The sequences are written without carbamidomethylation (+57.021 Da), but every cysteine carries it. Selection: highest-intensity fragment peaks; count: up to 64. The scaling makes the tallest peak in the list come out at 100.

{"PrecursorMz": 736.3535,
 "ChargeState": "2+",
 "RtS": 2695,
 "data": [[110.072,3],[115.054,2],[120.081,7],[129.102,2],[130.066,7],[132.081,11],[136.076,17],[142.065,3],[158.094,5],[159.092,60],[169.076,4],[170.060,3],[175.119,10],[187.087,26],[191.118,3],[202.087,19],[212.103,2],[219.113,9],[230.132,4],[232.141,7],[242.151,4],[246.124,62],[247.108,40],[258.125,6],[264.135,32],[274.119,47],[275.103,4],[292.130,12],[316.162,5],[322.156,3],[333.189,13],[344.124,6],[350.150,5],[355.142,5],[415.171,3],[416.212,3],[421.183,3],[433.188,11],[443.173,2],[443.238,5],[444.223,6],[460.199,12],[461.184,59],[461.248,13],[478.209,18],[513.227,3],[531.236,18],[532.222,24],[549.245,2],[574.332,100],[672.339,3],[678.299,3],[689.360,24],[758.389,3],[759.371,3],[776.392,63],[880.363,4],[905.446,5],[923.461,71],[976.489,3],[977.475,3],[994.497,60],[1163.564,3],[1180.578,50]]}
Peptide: QYWAFSDIQTGR
Estimated probability: 99%
Monoisotopic mass: 1470.6892 Da; Mass error: +2.2 ppm; Bonds covered: 10 of 11; Protein's organism: Homo sapiens; Measured neutral mass: 1470.692 Da; Residues whose order the peaks leave open: Q1-Y2
Fragment assignments:
m/z 120.081: imm(F)
m/z 136.076: imm(Y)
m/z 158.094: y1-17
m/z 159.092: imm(W)
m/z 175.119: y1
m/z 191.118: internal AF-28
m/z 219.113: internal AF
m/z 232.141: y2
m/z 242.151: internal IQ
m/z 258.125: internal WA
m/z 264.135: a2
m/z 274.119: b2-18
m/z 275.103: b2-17
m/z 292.130: b2
m/z 316.162: y3-17
m/z 322.156: internal YW-28
m/z 333.189: y3
m/z 350.150: internal YW
m/z 443.238: y4-18
m/z 444.223: y4-17
m/z 460.199: b3-18
m/z 461.184: b3-17
m/z 461.248: y4
m/z 478.209: b3
m/z 531.236: b4-18
m/z 532.222: b4-17
m/z 549.245: b4
m/z 574.332: y5
m/z 672.339: y6-17
m/z 678.299: b5-18
m/z 689.360: y6
m/z 758.389: y7-18
m/z 759.371: y7-17
m/z 776.392: y7
m/z 880.363: b7-18
m/z 905.446: y8-18
m/z 923.461: y8
m/z 976.489: y9-18
m/z 977.475: y9-17
m/z 994.497: y9
m/z 1180.578: y10

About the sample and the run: Organism: Homo sapiens. The data were collected using HCD fragmentation.